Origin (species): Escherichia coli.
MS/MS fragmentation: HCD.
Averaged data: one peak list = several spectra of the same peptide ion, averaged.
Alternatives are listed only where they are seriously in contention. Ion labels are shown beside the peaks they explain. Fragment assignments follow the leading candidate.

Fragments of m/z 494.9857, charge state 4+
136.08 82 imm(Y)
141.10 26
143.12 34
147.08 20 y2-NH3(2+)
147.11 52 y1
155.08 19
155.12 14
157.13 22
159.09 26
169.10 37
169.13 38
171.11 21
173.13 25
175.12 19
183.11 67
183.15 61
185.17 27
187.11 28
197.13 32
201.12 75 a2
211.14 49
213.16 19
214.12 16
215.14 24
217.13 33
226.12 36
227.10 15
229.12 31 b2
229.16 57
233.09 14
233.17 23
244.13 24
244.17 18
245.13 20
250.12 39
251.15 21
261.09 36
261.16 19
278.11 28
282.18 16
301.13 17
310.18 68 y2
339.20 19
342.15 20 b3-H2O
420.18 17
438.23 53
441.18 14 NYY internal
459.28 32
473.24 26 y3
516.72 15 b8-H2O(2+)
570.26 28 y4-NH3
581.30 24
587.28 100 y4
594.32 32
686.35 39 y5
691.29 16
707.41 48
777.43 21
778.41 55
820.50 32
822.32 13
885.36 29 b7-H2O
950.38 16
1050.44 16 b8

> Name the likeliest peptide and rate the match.
EVMEYHNFQLVNYYK (confidence 0.99)

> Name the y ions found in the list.
y1, y2, y3, y4 and y5.